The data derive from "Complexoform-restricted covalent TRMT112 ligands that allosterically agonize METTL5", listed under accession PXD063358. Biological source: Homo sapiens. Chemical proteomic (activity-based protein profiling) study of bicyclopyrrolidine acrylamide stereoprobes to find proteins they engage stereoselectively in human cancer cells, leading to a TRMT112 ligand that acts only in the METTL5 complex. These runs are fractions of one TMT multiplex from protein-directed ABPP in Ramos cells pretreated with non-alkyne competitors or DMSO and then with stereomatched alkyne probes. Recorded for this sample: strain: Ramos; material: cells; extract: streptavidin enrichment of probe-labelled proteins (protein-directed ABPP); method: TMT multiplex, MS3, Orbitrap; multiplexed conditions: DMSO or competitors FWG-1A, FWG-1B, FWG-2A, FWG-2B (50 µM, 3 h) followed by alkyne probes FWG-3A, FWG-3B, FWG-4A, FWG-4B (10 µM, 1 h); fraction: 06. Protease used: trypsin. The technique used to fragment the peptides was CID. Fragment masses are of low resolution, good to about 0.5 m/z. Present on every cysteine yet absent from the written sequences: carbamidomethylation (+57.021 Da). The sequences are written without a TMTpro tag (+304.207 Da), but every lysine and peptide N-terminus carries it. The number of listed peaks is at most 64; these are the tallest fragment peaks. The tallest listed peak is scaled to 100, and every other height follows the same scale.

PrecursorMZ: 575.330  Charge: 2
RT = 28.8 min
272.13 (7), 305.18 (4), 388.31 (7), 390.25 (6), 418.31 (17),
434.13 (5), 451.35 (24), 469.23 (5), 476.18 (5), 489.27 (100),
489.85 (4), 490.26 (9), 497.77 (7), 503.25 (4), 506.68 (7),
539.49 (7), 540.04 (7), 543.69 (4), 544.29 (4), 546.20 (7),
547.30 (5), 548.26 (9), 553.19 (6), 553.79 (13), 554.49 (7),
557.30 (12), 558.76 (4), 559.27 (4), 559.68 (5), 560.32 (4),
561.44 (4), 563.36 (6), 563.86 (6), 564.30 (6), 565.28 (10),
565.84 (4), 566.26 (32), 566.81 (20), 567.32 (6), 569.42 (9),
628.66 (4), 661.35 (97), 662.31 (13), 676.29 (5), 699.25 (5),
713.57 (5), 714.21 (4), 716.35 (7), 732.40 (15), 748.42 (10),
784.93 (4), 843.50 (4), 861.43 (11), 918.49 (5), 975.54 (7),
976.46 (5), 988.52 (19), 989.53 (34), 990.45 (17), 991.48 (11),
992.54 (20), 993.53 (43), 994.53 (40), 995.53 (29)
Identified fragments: 489.27 (y5); 732.40 (y7 +QD); 418.31 (b1 +L); 661.35 (b3 +QD); 748.42 (b4 +S); 861.43 (b5 +L); 918.49 (b6 +G); 975.54 (b7 +G); 272.13 (y3-NH3); 843.50 (b5-H2O); 390.25 (a1); 566.26 (precursor-H2O^2); 662.31 (b3 iso1); 976.46 (b7 iso1)
Proposed peptides:
1) LQDSLGGR (prob. 60%)
2) IQDSLGGR (prob. 35%)
Leucine and isoleucine cannot be told apart here.
Precursor neutral mass: 1148.645 Da